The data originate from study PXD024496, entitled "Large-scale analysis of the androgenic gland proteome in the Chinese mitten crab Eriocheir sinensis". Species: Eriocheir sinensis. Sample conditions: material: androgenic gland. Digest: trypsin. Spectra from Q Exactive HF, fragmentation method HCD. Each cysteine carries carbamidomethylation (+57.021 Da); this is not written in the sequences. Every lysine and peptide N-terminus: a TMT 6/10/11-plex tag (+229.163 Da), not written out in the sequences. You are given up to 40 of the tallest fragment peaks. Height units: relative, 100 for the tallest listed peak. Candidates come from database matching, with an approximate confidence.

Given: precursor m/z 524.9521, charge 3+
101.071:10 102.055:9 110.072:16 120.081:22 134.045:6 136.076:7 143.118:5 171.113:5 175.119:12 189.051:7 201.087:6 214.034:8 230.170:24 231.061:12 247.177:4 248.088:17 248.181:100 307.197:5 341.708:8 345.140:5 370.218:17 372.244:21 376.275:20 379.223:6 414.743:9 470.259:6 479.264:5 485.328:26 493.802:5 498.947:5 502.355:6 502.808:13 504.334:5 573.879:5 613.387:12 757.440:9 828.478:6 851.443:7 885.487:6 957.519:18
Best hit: AALQSGAEVVAVND [secure]
Modified residues: only the fixed ones; Formula: C64[13C]4H114N17[15N]O24; Calculated monoisotopic mass: 1571.8358 Da; Mass error: -0.8 ppm; Share of listed intensity explained: 36%; Cleavages seen: 8 of 13; Protein: Glyceraldehyde-3-phosphate dehydrogenase (D7RF64); Position in protein: 19-32; Order not fixed by the main ion series: A1-A2, S5-G6, V9-V12
Peaks accounted for: 101.071 -> Q immonium | 102.055 -> E immonium | 134.045 -> y1 | 230.170 -> tag ion | 231.061 -> y2-NH3 | 248.088 -> y2 | 345.140 -> int SGAE | 372.244 -> b2 | 485.328 -> b3 | 613.387 -> b4 | 757.440 -> b6 | 828.478 -> b7 | 957.519 -> b8